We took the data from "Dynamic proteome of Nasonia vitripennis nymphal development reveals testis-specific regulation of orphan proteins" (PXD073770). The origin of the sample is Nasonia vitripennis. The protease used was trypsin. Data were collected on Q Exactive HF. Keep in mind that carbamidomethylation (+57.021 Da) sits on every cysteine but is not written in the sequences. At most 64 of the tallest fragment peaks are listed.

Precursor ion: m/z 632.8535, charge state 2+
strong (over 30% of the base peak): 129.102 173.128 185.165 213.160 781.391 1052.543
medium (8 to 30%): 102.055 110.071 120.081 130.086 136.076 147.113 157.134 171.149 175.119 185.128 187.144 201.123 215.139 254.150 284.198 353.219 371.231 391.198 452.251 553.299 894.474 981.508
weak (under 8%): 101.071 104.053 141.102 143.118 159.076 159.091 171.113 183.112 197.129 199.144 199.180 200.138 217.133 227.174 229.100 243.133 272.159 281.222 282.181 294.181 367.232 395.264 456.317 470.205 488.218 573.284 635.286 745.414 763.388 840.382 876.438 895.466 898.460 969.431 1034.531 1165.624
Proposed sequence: VLASLPMTGTFK [99%]
Modifications: none; Theoretical neutral mass: 1263.6897 Da; Error: +2.2 ppm; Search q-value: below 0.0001; Protein: Very long-chain fatty acid transport protein (100119540, A0A7M7H2M5); Taxon: Nasonia vitripennis; Precursor neutral mass: 1263.692 Da
Fragment ions:
104.053 M immonium
120.081 F immonium
129.102 y1-H2O
130.086 y1-NH3
147.113 y1
157.134 int LA-CO
159.076 int AS
173.128 int SL-CO
183.112 int SL-H2O
185.128 int LA
185.165 a2
201.123 int SL
213.160 b2
229.100 int PM
254.150 int LAS-H2O
272.159 int LAS
284.198 b3
294.181 y2
353.219 b4-H2O
371.231 b4
391.198 y7^2
452.251 y4
488.218 int PMTGT
553.299 y5
635.286 int PMTGTF
763.388 y7-H2O
781.391 y7
894.474 y8
981.508 y9
1034.531 y10-H2O
1052.543 y10
1165.624 y11